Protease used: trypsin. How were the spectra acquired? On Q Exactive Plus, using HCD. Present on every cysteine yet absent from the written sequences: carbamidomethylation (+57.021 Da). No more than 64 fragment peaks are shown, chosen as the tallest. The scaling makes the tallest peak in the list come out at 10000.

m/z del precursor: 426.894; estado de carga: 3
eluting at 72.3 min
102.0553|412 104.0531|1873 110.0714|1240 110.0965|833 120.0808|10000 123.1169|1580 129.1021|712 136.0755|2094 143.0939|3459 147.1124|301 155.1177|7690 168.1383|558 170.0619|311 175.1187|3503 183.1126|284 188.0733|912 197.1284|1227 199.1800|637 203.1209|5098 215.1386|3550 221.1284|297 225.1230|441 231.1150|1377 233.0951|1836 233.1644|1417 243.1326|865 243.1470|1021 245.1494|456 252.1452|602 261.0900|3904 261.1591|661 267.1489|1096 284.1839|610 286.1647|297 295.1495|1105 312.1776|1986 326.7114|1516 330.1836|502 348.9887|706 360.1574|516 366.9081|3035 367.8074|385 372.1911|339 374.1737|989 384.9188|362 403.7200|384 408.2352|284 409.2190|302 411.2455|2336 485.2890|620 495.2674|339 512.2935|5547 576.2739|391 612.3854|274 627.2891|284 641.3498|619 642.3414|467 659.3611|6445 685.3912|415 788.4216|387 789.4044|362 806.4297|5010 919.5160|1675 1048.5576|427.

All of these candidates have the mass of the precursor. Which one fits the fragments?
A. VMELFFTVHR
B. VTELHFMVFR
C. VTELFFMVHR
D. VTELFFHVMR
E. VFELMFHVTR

Option A.

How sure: 0.99
Fragment ions:
ion	m/z
y1 +R	175.12
y2 +H	312.18
y3 +V	411.25
y4 +T	512.29
y5 +F	659.36
y5++	330.18
y6 +F	806.43
y6++	403.72
y7 +L	919.52
y8 +E	1048.56
b2 +VM	231.12
b3 +E	360.16
y2-NH3	295.15
y4-NH3	495.27
y5-H2O	641.35
y5-NH3	642.34
y6-H2O	788.42
y6-NH3	789.40
a2	203.12
int(EL-CO)	215.14
int(EL-H2O)	225.12
int(ME-CO)	233.10
int(LF-CO)	233.16
int(EL)	243.13
int(ME)	261.09
int(LF)	261.16
int(MEL)	374.17
imm(E)	102.06
imm(M)	104.05
imm(H)	110.07
imm(F)	120.08